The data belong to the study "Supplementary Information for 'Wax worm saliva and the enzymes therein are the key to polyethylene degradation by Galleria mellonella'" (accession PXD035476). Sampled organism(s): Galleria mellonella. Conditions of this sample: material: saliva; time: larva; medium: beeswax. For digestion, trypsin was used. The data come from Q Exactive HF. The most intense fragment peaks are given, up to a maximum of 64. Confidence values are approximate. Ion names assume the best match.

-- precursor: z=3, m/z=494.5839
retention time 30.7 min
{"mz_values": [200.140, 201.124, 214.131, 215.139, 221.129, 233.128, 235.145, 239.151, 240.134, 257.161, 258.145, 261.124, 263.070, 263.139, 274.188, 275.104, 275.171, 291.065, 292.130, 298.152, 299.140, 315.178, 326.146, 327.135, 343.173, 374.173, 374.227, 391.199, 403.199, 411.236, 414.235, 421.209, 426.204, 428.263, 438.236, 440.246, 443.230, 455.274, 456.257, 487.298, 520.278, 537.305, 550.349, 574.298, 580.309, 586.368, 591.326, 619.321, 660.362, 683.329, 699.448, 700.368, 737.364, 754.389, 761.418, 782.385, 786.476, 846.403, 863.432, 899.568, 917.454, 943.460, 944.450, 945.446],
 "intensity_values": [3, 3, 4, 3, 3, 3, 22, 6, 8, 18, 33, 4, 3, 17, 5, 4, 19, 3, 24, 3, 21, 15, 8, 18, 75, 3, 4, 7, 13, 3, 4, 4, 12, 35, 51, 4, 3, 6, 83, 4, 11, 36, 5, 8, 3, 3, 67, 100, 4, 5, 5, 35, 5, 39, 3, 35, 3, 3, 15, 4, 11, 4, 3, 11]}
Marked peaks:
y2: 275.17
y3: 438.24
y4: 537.31
y5: 700.37
y6: 863.43
b2: 214.13
b3: 343.17
b4: 456.26
b5: 619.32
b6: 782.39
b7: 945.45
y2-H2O: 257.16
y2-NH3: 258.15
y3-NH3: 421.21
y4-NH3: 520.28
y6-NH3: 846.40
b3-NH3: 326.15
a3: 315.18
a4: 428.26
a5: 591.33
a6: 754.39
a7: 917.45
int(YV-CO): 235.15
int(YV): 263.14
int(YQ): 292.13
int(YY-CO): 299.14
int(YY): 327.14
int(VYQ): 391.20
int(YYV): 426.20
Putative IDs:
1) RGEIYYYVYQK 90%
PTMs: none
Formula: C71H100N16O19
Theoretical neutral mass: 1480.7351 Da
Precursor mass error: -3.5 ppm
Matched intensity: 85%
Backbone bonds with an ion: 8 of 10
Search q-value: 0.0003
From protein: Arylphorin (LOC113516268, Q24995)
Taxon: Galleria mellonella